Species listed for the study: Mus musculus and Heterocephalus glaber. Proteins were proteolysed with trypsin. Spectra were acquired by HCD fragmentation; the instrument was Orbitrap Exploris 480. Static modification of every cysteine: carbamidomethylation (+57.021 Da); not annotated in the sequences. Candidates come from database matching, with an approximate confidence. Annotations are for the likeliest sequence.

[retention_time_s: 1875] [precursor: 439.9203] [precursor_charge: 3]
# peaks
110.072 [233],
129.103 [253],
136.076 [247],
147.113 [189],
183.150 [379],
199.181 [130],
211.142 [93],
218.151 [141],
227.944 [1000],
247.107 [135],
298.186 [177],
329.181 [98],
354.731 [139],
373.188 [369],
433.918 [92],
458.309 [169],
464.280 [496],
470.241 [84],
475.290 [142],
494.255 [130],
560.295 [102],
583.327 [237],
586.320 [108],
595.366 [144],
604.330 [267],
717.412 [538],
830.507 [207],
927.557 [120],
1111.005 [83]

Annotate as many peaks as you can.
y1 (147.113) | y2 (218.151) | y4 (475.290) | y5 (604.330) | y6 (717.412) | y7 (830.507) | y8 (927.557) | y8²⁺ (464.280) | b10²⁺ (586.320) | y1-H2O (129.103) | y3-H2O (329.181) | b3-H2O (373.188) | b4-H2O (470.241) | b5-H2O (583.327) | parent-H2O³⁺ (433.918) | imm. Y (136.076)

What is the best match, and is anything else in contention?
QYVPIIEKEAK
Match confidence: 99%
Other candidates: none found

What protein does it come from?
Lanosterol 14-alpha demethylase (Cyp51a1, Q8K0C4, Mus musculus), residues 170 to 180.

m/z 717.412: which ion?
The peak at m/z 717.412 is y6: the last 6 residues (IEKEAK), charge 1+.

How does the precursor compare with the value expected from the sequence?
The computed m/z is 439.9186; the error is therefore +3.8 ppm.